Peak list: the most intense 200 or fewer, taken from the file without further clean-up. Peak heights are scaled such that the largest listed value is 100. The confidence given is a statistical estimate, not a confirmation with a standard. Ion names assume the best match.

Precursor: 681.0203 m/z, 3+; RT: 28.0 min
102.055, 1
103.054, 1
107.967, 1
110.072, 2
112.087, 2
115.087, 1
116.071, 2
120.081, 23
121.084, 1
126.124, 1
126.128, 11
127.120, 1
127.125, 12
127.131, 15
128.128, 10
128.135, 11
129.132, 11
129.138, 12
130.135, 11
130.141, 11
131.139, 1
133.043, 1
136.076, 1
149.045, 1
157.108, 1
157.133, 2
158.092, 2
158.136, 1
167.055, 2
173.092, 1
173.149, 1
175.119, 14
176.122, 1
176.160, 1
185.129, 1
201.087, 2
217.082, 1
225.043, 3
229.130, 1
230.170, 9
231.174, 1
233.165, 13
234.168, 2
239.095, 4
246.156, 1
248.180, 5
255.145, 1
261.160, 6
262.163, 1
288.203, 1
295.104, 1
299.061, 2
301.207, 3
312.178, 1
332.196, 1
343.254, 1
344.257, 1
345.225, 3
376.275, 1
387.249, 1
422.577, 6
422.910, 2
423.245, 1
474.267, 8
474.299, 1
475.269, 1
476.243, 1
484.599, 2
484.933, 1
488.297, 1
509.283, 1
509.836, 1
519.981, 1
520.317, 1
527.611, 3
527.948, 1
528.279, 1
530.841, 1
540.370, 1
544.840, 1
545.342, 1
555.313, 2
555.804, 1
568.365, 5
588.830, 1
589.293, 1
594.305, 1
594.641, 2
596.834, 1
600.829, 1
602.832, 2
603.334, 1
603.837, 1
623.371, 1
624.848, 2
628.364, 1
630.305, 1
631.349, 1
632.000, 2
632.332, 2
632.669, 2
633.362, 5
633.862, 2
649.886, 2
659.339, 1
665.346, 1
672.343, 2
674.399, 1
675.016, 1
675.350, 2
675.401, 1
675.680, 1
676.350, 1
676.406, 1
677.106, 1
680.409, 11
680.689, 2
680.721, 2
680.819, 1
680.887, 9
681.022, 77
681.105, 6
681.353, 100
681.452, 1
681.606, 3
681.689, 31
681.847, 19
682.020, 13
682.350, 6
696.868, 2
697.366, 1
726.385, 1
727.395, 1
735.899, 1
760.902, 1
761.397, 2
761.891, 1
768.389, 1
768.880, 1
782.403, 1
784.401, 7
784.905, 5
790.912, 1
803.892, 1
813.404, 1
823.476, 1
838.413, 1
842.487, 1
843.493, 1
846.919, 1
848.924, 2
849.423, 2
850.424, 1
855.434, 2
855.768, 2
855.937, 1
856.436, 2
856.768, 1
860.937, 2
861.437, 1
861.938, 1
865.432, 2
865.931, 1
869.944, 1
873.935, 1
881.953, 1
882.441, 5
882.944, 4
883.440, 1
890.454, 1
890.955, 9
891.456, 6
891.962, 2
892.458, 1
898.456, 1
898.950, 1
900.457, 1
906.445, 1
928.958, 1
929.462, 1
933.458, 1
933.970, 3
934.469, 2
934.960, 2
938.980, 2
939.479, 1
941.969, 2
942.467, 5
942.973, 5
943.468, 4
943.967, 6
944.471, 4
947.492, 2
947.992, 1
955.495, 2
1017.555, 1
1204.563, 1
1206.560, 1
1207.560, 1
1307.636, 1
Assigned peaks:
102.055	imm E
112.087	imm R-NH3
120.081	imm F
121.084	imm F isotope
126.124	tag reporter
126.128	tag reporter
127.120	tag reporter
127.125	tag reporter
127.131	tag reporter
128.128	tag reporter
128.135	tag reporter
129.132	tag reporter
129.138	tag reporter
130.135	tag reporter
130.141	tag reporter
131.139	tag reporter
136.076	imm Y
157.108	y1-H2O
157.133	internal LA-CO
158.092	y1-NH3
158.136	internal LA-CO isotope
173.092	internal AE-CO
175.119	y1
176.122	y1 isotope
185.129	internal LA
201.087	internal AE
229.130	y2-NH3
230.170	intact tag
231.174	intact tag isotope
233.165	a2
234.168	a2 isotope
246.156	y2
261.160	b2
262.163	b2 isotope
332.196	b3
345.225	y3
474.267	y4
475.269	y4 isotope
555.313	y7++
589.293	y5
594.305	y13+++
624.848	y8-NH3++
632.000	y14+++
632.332	y14+++ isotope
632.669	y14+++ 2nd isotope
633.362	y8++
633.862	y8++ isotope
675.016	precursor-H2O+++
675.350	precursor-NH3+++
675.680	precursor-NH3+++ isotope
681.022	precursor+++
681.353	precursor+++ isotope
681.689	precursor+++ 2nd isotope
682.020	precursor+++ 3rd isotope
782.403	y11-NH3++
784.401	b11++
784.905	b11++ isotope
790.912	y11++
846.919	y12-NH3++
848.924	b12++
849.423	b12++ isotope
855.434	y12++
855.937	y12++ isotope
881.953	y13-H2O++
882.441	y13-NH3++
882.944	y13-NH3++ isotope
883.440	y13-NH3++ 2nd isotope
890.955	y13++
891.456	y13++ isotope
891.962	y13++ 2nd isotope
892.458	y13++ 3rd isotope
898.456	b13++
933.970	b14++
934.469	b14++ isotope
938.980	y14-NH3++
939.479	y14-NH3++ isotope
947.492	y14++
947.992	y14++ isotope
Best candidate: FLAEEADRK(tmt)YDEVAR [confident]
Mods: a TMT 6/10/11-plex tag on K9 | Molecular formula: C87[13C]4H142N23[15N]O29 | Monoisotopic mass: 2040.0479 Da | Precursor mass error: -4.3 ppm | Order taken from the database: E5-D7, K9-Y10

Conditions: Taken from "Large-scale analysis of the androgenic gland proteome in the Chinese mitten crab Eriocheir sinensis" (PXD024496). The sample was sourced from Eriocheir sinensis. Sample details: material: androgenic gland. Protease used: trypsin. Spectra from Q Exactive HF, fragmentation method HCD.